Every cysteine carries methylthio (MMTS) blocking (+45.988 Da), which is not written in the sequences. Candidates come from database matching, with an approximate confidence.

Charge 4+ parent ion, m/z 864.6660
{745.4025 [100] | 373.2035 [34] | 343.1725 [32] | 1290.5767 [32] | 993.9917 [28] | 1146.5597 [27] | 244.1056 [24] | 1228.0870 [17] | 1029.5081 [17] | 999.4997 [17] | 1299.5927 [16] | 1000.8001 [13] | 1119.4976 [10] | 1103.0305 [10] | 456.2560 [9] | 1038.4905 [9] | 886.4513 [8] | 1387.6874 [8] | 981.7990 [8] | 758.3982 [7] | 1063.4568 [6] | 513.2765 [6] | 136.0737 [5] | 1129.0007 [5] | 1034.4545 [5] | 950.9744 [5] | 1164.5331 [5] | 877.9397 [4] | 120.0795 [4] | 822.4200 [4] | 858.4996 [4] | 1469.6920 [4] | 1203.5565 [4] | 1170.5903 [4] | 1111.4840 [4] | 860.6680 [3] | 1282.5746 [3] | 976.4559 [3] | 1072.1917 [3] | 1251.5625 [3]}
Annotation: 120.0795 [imm F], 136.0737 [imm Y], 244.1056 [b2], 343.1725 [b3], 373.2035 [y7++], 456.2560 [b4], 513.2765 [b5], 745.4025 [y7], 758.3982 [y14++], 822.4200 [y15++], 877.9397 [y16-NH3++], 886.4513 [y16++], 981.7990 [y26+++], 993.9917 [y18++], 1000.8001 [y27+++], 1029.5081 [y19++], 1038.4905 [y28+++], 1103.0305 [y20++], 1146.5597 [y21++], 1164.5331 [b10], 1228.0870 [y22++], 1251.5625 [b11], 1290.5767 [b23-H2O++], 1299.5927 [b23++], 1387.6874 [y13], 1469.6920 [b13]
Sequence: GWVLGPNNYYSFASQQQKPEDSTIPSTELAK
Match probability: 99%
Modifications: none
Elemental formula: C155H231N39O51
Calculated monoisotopic mass: 3454.6681 Da
Intensity explained: 85%
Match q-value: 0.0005
Protein: 26S proteasome non-ATPase regulatory subunit 8 (Psmd8, Q9CX56)
Location: 310-340
Protein's organism: Mus musculus
Precursor neutral mass: 3454.635 Da

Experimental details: Organism: Mus musculus. The sample: strain: NB2a neuroblastoma cell line; material: cell lysate. Digestion was done with trypsin.